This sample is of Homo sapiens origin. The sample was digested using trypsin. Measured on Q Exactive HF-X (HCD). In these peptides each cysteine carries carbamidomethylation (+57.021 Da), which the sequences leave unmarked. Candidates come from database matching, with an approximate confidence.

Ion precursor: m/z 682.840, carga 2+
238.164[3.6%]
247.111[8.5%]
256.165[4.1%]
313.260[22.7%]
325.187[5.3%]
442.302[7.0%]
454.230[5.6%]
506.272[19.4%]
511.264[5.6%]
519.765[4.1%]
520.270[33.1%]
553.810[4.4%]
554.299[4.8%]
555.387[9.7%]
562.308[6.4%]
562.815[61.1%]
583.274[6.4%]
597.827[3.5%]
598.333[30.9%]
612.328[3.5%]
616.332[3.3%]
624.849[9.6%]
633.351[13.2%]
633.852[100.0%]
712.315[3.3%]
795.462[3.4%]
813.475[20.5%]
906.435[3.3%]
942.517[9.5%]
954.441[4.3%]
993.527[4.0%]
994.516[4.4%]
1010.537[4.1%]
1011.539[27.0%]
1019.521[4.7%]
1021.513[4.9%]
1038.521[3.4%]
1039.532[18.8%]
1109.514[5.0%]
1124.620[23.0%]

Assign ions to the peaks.
y2 +R[Label:13C(6)]K[Label:2H(4)] 313.260
y3 +E 442.302
y4 +L 555.387
y6 +EE 813.475
y7 +E 942.517
y8 +S[Phospho] 1109.514
b3 +AAL 256.165
y6-H2O 795.462
y8-H3PO4 1011.539
y8-H3PO4 2+ 506.272
y9-H3PO4 1124.620
y9-H3PO4 2+ 562.815
y10-H3PO4 2+ 598.333
b4-H3PO4 325.187
b5-H3PO4 454.230
b6-H3PO4 583.274
b7-H3PO4 712.315
b9-H3PO4 954.441
precursor-H3PO4 2+ 633.852

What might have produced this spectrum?
AALS[Phospho]EEELER[Label:13C(6)]K[Label:2H(4)] (0.99)